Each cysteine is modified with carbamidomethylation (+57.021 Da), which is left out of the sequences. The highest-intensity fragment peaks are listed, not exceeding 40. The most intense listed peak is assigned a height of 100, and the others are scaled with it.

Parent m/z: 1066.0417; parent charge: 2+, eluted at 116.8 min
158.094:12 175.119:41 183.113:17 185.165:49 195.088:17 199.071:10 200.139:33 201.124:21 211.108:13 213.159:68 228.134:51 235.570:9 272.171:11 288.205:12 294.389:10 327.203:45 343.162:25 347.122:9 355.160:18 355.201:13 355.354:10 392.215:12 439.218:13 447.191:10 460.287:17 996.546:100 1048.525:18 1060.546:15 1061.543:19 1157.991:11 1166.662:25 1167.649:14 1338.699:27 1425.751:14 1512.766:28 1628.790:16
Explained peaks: y1-NH3+ 158.094, y1+ 175.119, a2+ 185.165, b2+ 213.159, y2+ 288.205, b3+ 327.203, internal NLD 343.162, internal DSSG 347.122, internal PEQ 355.160, y4+ 460.287, y9-CH4SO+ 996.546, y9+ 1060.546, y9+ 13C 1061.543, y13-CH4SO+ 1338.699, y15-CH4SO+ 1512.766
Peptide candidates:
1. VLNLDSSGDVAPEQM[+15.9949]VTALR, probability 90%
Error: +2.9 ppm; Explained intensity: 58%; Cleavages seen: 6 of 19; Order taken from the database: V1-L2, L4-A11, P12-V16, T17-A18

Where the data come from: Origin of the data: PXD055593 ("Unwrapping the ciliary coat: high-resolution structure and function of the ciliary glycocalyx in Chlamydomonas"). The sample was taken from Chlamydomonas reinhardtii. Sample details: strain: M32; genotype: wild type; material: isolated cilia. Proteins were digested with trypsin. The measurements used Q Exactive HF as the mass spectrometer and HCD for fragmentation.